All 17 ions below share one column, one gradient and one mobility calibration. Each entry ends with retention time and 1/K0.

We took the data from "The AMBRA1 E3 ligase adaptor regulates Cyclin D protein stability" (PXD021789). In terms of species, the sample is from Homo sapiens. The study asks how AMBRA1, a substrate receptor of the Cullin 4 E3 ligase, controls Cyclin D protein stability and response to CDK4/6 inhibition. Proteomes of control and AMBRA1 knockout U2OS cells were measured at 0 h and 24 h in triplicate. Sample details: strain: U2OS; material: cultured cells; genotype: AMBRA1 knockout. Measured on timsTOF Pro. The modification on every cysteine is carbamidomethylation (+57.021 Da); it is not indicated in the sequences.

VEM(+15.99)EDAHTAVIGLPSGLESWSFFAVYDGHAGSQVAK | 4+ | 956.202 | 33.6 min | 1.195
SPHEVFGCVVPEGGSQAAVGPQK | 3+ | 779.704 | 18.0 min | 1.007
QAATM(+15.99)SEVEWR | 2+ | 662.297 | 11.1 min | 0.953
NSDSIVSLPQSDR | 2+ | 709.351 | 15.2 min | 0.986
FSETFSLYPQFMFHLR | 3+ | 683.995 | 33.3 min | 0.926
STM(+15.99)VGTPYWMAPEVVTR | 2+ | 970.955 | 24.8 min | 1.140
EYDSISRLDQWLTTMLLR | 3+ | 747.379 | 41.3 min | 0.985
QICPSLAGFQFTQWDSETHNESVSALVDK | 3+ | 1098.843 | 30.0 min | 1.094
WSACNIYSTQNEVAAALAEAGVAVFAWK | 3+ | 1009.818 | 43.5 min | 1.224
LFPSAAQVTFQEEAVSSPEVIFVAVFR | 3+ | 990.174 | 42.7 min | 1.174
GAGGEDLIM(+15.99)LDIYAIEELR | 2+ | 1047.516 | 37.1 min | 1.205
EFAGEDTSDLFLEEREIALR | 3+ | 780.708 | 26.7 min | 0.997
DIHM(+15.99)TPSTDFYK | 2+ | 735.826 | 13.1 min | 1.007
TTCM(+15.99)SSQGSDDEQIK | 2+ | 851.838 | 1.0 min | 1.039
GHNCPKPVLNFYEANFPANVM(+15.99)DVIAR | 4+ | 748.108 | 27.3 min | 0.857
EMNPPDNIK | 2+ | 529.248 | 9.0 min | 0.860
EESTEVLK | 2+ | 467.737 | 4.9 min | 0.854